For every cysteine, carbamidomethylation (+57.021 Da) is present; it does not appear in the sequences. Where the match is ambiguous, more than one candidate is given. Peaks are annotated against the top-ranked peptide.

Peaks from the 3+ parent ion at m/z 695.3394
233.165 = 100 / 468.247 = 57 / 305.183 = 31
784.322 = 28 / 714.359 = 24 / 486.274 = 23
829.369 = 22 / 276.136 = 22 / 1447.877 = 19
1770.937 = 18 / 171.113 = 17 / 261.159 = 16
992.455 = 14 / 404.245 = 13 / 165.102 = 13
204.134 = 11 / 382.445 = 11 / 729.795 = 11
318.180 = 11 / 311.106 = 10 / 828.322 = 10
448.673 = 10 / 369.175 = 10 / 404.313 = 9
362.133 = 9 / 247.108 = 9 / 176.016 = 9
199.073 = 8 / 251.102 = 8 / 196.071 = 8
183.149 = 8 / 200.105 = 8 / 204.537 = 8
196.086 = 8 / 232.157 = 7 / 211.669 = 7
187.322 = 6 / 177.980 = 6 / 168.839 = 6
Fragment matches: 204.134: y2; 305.183: y3; 468.247: y4; 992.455: y8; 261.159: b2; 318.180: b3; 829.369: y7-64; 233.165: a2
Rank 1: FIGLESVFQAVDYM[Oxidation]YTGK - 90%
Intensity explained: 42%; Cleavages seen: 6 of 17; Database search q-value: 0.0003; Residues whose order the peaks leave open: F1-I2, L4-A10, V11-M14, G17-K18

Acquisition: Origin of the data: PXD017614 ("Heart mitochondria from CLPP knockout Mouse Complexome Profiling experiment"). The sample was sourced from Mus musculus. The digestion used trypsin. Recorded on Q Exactive. Processing: isotope clusters collapsed and converted to charge 1; other peaks left as measured.